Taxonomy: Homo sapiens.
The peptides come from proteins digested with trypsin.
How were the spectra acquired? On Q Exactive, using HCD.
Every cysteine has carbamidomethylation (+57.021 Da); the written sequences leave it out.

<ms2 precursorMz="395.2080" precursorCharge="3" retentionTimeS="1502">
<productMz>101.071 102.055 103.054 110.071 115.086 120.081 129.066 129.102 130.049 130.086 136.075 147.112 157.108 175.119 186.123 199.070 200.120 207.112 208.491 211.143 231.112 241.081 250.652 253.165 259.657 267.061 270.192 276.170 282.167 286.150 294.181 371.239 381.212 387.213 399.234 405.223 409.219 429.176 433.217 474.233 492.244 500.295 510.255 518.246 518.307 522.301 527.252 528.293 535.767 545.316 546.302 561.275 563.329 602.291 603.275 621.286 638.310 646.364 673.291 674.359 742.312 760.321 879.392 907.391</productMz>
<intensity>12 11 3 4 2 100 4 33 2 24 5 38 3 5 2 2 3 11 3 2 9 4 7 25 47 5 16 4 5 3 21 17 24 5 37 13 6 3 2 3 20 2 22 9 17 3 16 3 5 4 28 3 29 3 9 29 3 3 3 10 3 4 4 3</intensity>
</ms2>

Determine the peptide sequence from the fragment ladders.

A precursor at m/z 395.2080 with charge 3+ means a neutral mass of 1182.602 Da.

y series read C-terminus first; origin at water plus a proton (19.018):
y1 147.112: +128.094 = K
y2 294.181: +147.069 = F
y3 381.212: +87.031 = S
y4 510.255: +129.043 = E
y5 638.310: +128.055 = Q
What is left from the last y ion to MH+: 545.30 = a gap (residues unknown)

With a proton (1.007) as the starting point, the b ladder from the N-terminus reads:
b2 270.192: +269.185 = tentatively L/I + R, order unknown
b3 399.234: +129.042 = E
b4 546.302: +147.068 = F
b5 674.359: +128.057 = Q

Reading, N- to C-terminus: {269.185}EFQESFK (unresolved stretches are given as masses).

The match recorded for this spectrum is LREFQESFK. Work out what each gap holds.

The gap of 269.185 is LR, calculated 269.185.
Whole peptide: calculated 1182.603 Da, measured 1182.602.

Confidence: secure, 99%
Fragment assignments: 120.081 imm F | 147.112 y1 | 399.234 b3 | 129.102 y1-H2O | 621.286 y5-NH3 | 546.302 b4 | 253.165 b2-NH3 | 130.086 y1-NH3 | 381.212 y3 | 510.255 y4 | 294.181 y2 | 492.244 y4-H2O | 518.307 a4 | 371.239 a3 | 527.252 y8-NH3 2+ | 270.192 b2 | 101.071 imm Q | 102.055 imm E | 674.359 b5 | 535.767 y8 2+ | 276.170 y2-H2O | 646.364 a5 | 528.293 b4-H2O | 286.150 int. RE | 200.120 b3 2+ | 561.275 int. REFQ | 638.310 y5 | 433.217 int. REF